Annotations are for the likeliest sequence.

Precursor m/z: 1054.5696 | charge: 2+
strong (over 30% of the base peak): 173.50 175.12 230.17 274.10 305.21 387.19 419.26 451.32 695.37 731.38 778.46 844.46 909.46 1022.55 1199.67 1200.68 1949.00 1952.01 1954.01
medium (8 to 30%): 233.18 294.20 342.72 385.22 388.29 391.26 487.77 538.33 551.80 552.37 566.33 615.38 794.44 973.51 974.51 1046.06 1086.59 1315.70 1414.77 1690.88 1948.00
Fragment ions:
mz,ion
175.12,y1
305.21,tag ion
385.22,y3-NH3
391.26,a1
419.26,b1
538.33,a2
566.33,b2
695.37,b3
731.38,y7
794.44,b4
844.46,y8
909.46,b5
973.51,y9
974.51,y9 iso1
1022.55,b6
1046.06,precursor-NH3++
1086.59,y10
1199.67,y11
1200.68,y11 iso1
Candidate: (tmtpro)-NFEVDLLEIGGSQNLR
Confidence: 0.99
Modified residues: a TMTpro tag on the N-terminus | Monoisotopic mass: 2107.1234 Da | Explained intensity: 54% | Organism: Rattus norvegicus | Measured neutral mass: 2107.125 Da | Order taken from the database: G10-L15

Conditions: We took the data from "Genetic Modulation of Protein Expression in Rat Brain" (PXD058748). The sample was sourced from Rattus norvegicus. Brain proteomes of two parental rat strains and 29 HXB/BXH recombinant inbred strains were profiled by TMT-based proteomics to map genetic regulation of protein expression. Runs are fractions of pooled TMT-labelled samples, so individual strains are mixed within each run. Digestion protease: trypsin. MS2 spectra: HCD, acquired on Orbitrap Fusion.